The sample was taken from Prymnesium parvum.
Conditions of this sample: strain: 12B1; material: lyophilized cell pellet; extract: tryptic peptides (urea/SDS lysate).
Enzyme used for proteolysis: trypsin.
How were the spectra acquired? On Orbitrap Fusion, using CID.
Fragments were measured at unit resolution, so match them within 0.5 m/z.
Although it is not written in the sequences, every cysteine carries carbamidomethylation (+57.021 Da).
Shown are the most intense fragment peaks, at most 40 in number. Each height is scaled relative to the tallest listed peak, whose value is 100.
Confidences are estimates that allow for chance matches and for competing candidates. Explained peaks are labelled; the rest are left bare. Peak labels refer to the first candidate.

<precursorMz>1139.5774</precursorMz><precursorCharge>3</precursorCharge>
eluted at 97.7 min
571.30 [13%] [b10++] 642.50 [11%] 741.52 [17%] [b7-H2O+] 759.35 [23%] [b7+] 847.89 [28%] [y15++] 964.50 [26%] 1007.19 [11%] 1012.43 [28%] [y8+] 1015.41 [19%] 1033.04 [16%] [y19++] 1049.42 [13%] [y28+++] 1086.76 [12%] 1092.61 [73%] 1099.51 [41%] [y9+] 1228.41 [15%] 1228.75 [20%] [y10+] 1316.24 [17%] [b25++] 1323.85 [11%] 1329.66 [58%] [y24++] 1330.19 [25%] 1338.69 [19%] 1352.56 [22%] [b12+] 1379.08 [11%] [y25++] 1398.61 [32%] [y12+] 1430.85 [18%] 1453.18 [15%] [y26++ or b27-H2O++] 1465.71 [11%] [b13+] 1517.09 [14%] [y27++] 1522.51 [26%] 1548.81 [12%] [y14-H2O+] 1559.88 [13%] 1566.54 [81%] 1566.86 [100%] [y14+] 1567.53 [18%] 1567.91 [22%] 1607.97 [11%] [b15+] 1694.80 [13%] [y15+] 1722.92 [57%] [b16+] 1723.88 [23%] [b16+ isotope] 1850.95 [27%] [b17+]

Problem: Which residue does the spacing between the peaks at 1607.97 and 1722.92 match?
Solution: Gap 114.95: aspartate (D), residue mass 115.03.

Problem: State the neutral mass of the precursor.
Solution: The calculation (m/z − 1.00728) × 3 returns 3415.710 Da.

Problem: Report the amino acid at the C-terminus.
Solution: Lysine, K.

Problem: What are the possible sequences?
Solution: AVTLQFVPQRPDIAADKPAGLESPEYEAFEK
ID confidence: confident
Alternatives: none close

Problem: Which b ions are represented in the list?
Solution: b7, b10, b12, b13, b15, b16, b17 and b25.

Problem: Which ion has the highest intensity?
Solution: m/z: 1566.86 | Ion: y14+ | Description: the last 14 residues (PAGLESPEYEAFEK), charge 1+

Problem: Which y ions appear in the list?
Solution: y8, y9, y10, y12, y14, y15, y19, y24, y25, y27 and y28.